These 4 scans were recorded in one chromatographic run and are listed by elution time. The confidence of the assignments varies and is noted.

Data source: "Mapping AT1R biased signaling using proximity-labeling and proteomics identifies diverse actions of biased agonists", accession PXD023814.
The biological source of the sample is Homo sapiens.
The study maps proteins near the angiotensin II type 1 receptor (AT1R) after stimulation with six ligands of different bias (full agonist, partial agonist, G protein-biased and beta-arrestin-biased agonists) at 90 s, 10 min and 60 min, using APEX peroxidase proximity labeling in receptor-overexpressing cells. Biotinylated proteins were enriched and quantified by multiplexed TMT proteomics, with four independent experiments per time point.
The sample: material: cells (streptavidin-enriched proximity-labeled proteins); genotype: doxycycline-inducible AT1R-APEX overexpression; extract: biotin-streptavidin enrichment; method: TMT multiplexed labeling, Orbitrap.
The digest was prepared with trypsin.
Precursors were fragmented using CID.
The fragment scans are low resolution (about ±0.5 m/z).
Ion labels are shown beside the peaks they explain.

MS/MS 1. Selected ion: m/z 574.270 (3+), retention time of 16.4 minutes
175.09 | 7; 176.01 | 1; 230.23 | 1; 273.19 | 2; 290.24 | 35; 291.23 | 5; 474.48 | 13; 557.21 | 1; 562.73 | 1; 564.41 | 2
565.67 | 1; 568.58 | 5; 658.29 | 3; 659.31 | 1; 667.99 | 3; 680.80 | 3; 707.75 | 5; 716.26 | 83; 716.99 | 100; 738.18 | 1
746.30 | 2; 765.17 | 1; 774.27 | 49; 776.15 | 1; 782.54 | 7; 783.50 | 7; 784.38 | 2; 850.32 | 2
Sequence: no reliable match
Neutral mass: 1719.788 Da

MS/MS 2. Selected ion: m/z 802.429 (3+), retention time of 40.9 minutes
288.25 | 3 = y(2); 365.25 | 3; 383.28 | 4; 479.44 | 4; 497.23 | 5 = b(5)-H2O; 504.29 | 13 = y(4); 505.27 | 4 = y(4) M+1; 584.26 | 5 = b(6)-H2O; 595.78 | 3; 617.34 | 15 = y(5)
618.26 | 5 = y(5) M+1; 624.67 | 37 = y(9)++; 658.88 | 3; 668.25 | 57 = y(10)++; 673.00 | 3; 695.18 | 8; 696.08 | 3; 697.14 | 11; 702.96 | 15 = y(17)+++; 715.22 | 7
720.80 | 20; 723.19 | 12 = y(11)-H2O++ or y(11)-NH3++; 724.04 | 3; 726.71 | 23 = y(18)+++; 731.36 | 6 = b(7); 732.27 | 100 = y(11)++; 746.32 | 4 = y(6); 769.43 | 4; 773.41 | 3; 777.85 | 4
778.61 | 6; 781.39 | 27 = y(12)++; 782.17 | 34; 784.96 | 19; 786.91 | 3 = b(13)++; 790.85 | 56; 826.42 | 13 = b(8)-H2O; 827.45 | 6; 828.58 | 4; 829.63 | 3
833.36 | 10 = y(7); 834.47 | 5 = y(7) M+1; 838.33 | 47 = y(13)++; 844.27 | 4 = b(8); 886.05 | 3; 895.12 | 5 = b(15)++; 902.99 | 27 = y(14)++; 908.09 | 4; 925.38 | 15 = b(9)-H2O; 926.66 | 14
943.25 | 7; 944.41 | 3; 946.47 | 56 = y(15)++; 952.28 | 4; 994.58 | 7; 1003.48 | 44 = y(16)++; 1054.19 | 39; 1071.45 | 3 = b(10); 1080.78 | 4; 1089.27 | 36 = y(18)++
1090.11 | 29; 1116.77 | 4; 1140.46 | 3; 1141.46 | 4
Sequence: EVATNSELVQSGK[TMT6plex]SEISELR
Posterior probability: 99%
Calculated mass: 2404.2648 Da; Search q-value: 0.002; Neutral mass: 2404.265 Da

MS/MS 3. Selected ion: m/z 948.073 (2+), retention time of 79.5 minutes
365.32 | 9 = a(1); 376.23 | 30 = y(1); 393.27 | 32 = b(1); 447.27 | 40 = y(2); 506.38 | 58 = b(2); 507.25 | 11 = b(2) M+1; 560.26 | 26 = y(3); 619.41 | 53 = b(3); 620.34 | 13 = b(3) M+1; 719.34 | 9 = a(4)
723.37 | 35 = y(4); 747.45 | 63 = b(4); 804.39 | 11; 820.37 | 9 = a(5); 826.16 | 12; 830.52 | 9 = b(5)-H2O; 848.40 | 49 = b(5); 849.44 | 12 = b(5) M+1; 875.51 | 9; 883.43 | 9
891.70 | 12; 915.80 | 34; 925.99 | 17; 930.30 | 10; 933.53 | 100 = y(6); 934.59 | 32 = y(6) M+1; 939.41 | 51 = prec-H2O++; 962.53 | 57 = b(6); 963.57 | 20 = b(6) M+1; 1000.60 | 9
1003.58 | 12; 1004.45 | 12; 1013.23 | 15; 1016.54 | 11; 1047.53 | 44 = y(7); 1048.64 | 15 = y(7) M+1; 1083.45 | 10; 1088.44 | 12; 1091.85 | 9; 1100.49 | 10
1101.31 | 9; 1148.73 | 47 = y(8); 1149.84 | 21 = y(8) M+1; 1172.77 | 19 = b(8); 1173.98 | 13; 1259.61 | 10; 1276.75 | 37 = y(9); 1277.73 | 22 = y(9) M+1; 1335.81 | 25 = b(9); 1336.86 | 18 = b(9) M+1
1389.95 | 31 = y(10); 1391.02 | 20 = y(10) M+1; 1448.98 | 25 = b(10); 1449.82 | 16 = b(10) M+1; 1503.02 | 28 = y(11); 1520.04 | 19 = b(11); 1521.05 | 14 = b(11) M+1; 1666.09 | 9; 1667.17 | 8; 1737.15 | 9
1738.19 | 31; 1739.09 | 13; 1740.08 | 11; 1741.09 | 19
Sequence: [TMT6plex]-YLLQTNPLYLAK[TMT6plex]
Posterior probability: 99%
Calculated mass: 1894.1334 Da; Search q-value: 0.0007; Protein match: Ras GTPase-activating-like protein IQGAP2 (IQGAP2, Q13576); Species: Homo sapiens; Neutral mass: 1894.131 Da

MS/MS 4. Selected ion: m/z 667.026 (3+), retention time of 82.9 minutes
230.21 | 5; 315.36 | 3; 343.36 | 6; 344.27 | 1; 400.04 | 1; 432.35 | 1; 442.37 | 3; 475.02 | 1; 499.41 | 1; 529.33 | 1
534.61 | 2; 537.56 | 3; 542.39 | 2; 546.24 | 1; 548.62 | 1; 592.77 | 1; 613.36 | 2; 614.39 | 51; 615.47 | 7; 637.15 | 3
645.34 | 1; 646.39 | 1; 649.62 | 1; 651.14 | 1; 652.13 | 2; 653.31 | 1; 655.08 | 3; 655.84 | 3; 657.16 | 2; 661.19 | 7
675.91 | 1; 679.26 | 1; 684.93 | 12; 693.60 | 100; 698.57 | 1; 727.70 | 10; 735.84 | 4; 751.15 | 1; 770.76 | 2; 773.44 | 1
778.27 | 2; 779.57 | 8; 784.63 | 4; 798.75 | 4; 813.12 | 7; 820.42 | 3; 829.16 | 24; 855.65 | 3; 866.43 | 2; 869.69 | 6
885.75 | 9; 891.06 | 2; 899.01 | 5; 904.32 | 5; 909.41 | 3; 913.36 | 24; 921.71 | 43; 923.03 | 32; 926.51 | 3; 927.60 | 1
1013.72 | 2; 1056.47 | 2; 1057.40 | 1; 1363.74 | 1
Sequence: no peptide assigned
Neutral mass: 1998.056 Da